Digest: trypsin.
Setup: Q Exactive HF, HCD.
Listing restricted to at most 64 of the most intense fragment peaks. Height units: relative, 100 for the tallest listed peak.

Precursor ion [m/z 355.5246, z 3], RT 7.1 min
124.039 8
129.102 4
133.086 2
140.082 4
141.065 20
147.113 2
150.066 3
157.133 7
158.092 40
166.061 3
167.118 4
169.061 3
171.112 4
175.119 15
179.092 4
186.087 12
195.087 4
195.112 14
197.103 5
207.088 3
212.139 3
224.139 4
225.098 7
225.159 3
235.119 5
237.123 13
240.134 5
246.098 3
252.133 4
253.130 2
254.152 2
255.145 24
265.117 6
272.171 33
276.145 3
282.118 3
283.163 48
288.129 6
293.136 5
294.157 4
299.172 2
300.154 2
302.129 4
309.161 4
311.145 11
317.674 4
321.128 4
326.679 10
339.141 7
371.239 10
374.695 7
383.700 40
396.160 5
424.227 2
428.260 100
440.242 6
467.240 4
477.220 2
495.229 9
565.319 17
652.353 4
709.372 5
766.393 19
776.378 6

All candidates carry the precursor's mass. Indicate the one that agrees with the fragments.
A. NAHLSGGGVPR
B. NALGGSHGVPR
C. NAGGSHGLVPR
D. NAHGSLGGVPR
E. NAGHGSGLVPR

B, sequence NALGGSHGVPR. Matching the b and y ions to the spectrum gives 6 for A, 14 for B, 5 for C, 6 for D and 5 for E.

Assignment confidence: 0.99
Ion assignments:
a2	158.092
b2-NH3	169.061
internal LG	171.112
y1	175.119
b2	186.087
internal HG	195.087
internal SH-CO	197.103
internal SH-H2O	207.088
internal SH	225.098
internal GVP	254.152
y2-NH3	255.145
y2	272.171
internal GSH	282.118
y5^2	283.163
internal HGV	294.157
b3	299.172
y6-H2O^2	317.674
y6^2	326.679
internal GGSH	339.141
y3	371.239
y8-H2O^2	374.695
y8^2	383.700
y4	428.260
y9^2	440.242
y5	565.319
y6	652.353
y7	709.372
y8	766.393